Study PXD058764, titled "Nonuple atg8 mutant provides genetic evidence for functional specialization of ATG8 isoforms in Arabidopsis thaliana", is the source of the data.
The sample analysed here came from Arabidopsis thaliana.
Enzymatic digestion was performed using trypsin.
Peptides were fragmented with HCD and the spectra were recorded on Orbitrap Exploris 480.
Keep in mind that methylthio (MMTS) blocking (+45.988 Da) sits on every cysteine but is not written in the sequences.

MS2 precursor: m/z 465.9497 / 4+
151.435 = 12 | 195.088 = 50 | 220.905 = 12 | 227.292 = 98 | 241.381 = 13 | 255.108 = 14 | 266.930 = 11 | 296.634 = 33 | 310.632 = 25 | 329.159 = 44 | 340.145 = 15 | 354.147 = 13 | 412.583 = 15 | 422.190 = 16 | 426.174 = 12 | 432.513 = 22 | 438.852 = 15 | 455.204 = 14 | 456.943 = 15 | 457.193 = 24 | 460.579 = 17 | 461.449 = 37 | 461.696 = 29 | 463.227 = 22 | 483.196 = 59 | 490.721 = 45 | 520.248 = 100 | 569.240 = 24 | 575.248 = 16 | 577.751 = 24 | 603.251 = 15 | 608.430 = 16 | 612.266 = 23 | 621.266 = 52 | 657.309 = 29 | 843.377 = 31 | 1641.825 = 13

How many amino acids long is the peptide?
20 amino acid residues.

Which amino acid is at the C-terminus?
R, that is, arginine.

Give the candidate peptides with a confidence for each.
1. HGSGSGHSSSHGQ(+0.98)HGSGSGR: 0.95

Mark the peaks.
m/z 195.088: b2
m/z 310.632: b7(2+)
m/z 329.159: y7(2+)
m/z 340.145: b11(3+)
m/z 354.147: b8(2+)
m/z 422.190: y9(2+)
m/z 426.174: b5
m/z 455.204: a6
m/z 461.449: precursor-18(4+)
m/z 461.696: precursor-17(4+)
m/z 463.227: y5
m/z 483.196: b6
m/z 490.721: y10(2+)
m/z 520.248: y6
m/z 569.240: y12-17(2+)
m/z 575.248: y19(3+)
m/z 577.751: y12(2+)
m/z 612.266: y13-18(2+)
m/z 621.266: y13(2+)
m/z 657.309: y7
m/z 843.377: y9

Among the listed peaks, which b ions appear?
b2, b5, b6, b7, b8 and b11.

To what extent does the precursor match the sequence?
That is an error of +2.9 ppm, since the calculated m/z is 465.9484.

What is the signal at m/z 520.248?
m/z 520.248 is due to y6, that is, the last 6 residues (GSGSGR), charge 1+.

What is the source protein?
Hornerin (HRNR, Q86YZ3, Homo sapiens), residues 2188 to 2207.